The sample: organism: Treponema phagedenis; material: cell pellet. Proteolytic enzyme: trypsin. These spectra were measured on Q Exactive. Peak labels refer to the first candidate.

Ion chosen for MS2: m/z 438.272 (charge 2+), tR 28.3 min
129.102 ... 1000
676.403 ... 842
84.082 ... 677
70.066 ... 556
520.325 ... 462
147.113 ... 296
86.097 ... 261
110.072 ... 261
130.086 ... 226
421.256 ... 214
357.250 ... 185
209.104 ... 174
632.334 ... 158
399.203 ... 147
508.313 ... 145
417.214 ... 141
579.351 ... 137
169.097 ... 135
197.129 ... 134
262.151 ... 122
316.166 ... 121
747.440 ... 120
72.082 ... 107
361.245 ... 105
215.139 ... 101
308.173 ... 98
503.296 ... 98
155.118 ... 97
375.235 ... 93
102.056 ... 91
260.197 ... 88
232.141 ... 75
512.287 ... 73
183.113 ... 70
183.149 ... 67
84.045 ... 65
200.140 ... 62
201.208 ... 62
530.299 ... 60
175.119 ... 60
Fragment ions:
y1-H2O: 129.102
y6: 676.403
imm. K-NH3: 84.082
imm. P: 70.066
y1: 147.113
imm. L/I: 86.097
y1-NH3: 130.086
y4: 508.313
internal-PAFT: 417.214
y5: 579.351
internal-PAF: 316.166
y7: 747.440
y3: 361.245
y2: 260.197
b2-NH3: 183.113
b2: 200.140
internal-PAFTL: 530.299
Proposed sequence: KAPAFTLK 0.99
Molecular formula: C42H70N10O10 | Calculated mass: 874.5276 Da | Share of listed intensity explained: 61% | Cleavages seen: 7 of 7 | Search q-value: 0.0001 | Precursor neutral mass: 874.529 Da